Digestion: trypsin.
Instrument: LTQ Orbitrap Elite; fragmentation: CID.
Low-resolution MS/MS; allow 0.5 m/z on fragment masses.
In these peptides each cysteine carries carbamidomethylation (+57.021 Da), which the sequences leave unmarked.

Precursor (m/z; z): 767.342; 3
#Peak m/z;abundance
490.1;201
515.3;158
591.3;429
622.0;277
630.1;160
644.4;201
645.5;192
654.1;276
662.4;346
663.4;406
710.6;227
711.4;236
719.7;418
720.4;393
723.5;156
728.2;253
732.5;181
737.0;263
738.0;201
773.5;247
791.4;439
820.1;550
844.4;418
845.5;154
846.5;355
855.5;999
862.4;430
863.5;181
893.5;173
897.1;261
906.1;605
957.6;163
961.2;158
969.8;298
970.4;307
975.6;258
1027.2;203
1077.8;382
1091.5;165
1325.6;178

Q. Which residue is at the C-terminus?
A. Lysine [K].

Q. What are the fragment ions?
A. 855.5 [b15++] | 906.1 [b16++] | 820.1 [b14++] | 791.4 [y7] | 862.4 [y8] | 591.3 [y5] | 719.7 [b12++] | 844.4 [y8-H2O] | 663.4 [b11++] | 1077.8 [b19++] | 846.5 [b15-H2O++] | 662.4 [y6] | 969.8 [b17++] | 897.1 [b16-H2O++] | 975.6 [y9] | 1027.2 [b18++] | 490.1 [y4] | 644.4 [y6-H2O] | 863.5 [y8 isotope] | 1325.6 [b11] | 1091.5 [b9] | 957.6 [y9-H2O]

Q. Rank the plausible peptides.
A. NYHPYDGDESFLAEATQNTK
Chance of being right: 99%

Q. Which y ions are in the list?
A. y4, y5, y6, y7, y8 and y9.

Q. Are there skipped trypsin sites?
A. Zero.

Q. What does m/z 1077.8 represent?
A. The peak at m/z 1077.8 is assigned to b19++, which represents the first 19 residues (NYHPYDGDESFLAEATQNT), charge 2+.

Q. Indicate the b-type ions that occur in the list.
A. b9, b11, b12, b14, b15, b16, b17, b18 and b19.